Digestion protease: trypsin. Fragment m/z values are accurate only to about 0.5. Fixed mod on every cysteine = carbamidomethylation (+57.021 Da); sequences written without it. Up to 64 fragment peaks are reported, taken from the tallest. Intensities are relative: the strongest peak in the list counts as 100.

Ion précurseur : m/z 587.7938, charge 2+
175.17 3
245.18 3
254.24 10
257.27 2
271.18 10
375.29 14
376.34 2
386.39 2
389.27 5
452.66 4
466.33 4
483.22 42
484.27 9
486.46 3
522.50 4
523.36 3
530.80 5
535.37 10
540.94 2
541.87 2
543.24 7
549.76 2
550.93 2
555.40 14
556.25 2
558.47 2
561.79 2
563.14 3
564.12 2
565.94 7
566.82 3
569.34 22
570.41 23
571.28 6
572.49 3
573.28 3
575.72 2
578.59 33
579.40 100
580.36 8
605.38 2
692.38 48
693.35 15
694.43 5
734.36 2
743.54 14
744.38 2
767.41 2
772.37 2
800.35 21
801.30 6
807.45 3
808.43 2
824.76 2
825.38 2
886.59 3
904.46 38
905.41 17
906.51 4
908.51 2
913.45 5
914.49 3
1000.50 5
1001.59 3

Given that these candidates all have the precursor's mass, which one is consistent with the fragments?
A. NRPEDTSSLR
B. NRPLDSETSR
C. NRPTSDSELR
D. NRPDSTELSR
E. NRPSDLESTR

D - NRPDSTELSR.

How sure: very strong
Interpreted peaks: y_1 at 175.17 | y_3 at 375.29 | y_5 at 605.38 | y_6 at 692.38 | y_7 at 807.45 | y_8 at 904.46 | y_9^2+ at 530.80 | b_2 at 271.18 | b_4 at 483.22 | b_5 at 570.41 | b_7 at 800.35 | b_8 at 913.45 | b_9 at 1000.50 | y_2-NH3 at 245.18 | b_2-NH3 at 254.24 | b_4-NH3 at 466.33 | a_7 at 772.37 | p-H2O^2+ at 578.59 | y_3 13C at 376.34 | b_4 13C at 484.27 | b_5 13C at 571.28 | y_6 13C at 693.35 | b_7 13C at 801.30 | y_8 13C at 905.41 | b_8 13C at 914.49 | b_9 13C at 1001.59